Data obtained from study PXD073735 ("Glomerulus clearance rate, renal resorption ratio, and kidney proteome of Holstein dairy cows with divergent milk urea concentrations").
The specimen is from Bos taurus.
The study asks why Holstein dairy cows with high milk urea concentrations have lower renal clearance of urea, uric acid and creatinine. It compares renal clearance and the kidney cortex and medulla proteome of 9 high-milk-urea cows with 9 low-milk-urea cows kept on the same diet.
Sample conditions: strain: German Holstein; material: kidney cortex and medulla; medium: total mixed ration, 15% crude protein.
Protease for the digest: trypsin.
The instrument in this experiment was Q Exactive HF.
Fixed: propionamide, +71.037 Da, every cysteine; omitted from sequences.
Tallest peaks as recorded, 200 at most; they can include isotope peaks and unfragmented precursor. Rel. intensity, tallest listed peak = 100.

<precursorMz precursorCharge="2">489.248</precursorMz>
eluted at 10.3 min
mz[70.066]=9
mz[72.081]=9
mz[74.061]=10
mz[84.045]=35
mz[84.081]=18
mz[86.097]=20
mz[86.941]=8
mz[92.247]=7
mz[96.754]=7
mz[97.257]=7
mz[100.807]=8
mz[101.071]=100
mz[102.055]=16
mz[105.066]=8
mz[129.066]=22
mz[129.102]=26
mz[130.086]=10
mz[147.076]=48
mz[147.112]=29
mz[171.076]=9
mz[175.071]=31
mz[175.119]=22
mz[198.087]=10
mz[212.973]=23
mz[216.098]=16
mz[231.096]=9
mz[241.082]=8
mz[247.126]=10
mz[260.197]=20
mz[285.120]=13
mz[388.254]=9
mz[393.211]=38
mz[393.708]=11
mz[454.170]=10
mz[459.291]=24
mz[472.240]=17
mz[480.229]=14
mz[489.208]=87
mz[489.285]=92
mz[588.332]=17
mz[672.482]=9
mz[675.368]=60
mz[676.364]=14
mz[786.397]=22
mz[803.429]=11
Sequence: SSQSEAQLK
Match confidence: near certain, 99%
Calculated monoisotopic mass: 976.4825 Da | Share of listed intensity explained: 58% | Backbone bonds with an ion: 7 of 8 | Protein match: Short/branched chain specific acyl-CoA dehydrogenase, mitochondrial (ACADSB, Q5EAD4) | Taxon: Bos taurus | Termini: one end was not made by the enzyme
Annotated peaks:
* 84.045 = immonium E-H2O
* 84.081 = immonium K-NH3
* 86.097 = immonium L/I
* 101.071 = immonium Q
* 102.055 = immonium E
* 129.102 = y1-H2O+
* 130.086 = y1-NH3+
* 147.076 = a2+
* 147.112 = y1+
* 175.071 = b2+
* 198.087 = internal-SQ-H2O
* 216.098 = internal-SQ
* 260.197 = y2+
* 285.120 = b3-H2O+
* 388.254 = y3+
* 393.211 = y7-H2O++
* 393.708 = y7-NH3++
* 459.291 = y4+
* 588.332 = y5+
* 675.368 = y6+
* 786.397 = y7-NH3+
* 803.429 = y7+